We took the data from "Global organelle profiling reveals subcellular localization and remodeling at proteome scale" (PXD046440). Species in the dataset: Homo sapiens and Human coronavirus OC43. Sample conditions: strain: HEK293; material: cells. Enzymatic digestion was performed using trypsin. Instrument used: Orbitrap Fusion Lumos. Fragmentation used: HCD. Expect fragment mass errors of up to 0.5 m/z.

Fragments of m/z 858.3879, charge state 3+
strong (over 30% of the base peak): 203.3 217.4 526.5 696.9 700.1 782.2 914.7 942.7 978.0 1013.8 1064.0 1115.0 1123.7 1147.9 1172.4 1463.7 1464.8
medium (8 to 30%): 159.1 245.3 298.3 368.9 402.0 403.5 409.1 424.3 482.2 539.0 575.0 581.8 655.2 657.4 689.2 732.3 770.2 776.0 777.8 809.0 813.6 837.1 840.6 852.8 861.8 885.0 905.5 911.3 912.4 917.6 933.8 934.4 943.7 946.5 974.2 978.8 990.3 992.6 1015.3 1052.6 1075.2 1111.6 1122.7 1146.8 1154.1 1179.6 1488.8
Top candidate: VMPFSTAC(+57.02)N(+0.98)TPLSNFESHQNYK
Certainty: 0.45
Other candidates: VMPFSTAC(+57.02)NTPLSNFESHQNYK with an M+1 precursor - 0.25; VMPFSTAC(+57.02)NTPLSN(+0.98)FESHQNYK - 0.05
Assigned peaks for the leading candidate:
y3	424.3
y5	689.2
y7	905.5
y8	1052.6
y12	1463.7
y12^2	732.3
y14^2	840.6
y19^2	1123.7
y20^2	1172.4
b17^2	942.7
y15-H2O^2	911.3
b17-H2O^2	933.8
y12 13C	1464.8